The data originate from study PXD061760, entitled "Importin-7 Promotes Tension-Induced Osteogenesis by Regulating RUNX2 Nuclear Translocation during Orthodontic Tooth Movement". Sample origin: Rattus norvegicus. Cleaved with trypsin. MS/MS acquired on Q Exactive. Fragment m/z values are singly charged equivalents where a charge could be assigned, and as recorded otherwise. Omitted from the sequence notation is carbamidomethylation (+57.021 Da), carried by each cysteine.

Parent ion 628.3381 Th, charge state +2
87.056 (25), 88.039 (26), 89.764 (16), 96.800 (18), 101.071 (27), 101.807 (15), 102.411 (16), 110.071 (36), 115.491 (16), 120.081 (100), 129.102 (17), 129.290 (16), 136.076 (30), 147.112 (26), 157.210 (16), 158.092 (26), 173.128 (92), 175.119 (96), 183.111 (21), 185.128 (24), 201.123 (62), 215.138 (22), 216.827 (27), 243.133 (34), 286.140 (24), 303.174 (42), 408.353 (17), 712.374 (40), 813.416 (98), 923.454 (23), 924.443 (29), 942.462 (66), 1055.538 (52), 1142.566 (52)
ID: ISLETYNLFR (very strong, 99%)
Modified residues: none | Chemical formula: C58H90N14O17 | Calculated monoisotopic mass: 1254.6608 Da | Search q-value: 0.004 | Peptide ends: one end was not made by the enzyme
Explained peaks: imm(F) 120.081; y6 813.416; y1 175.119; a2 173.128; y7 942.462; b2 201.123; y9 1142.566; y8 1055.538; y5 712.374; internal LE 243.133; imm(Y) 136.076; y7-H2O 924.443; y1-NH3 158.092; imm(N) 87.056; internal LE-CO 215.138; b2-H2O 183.111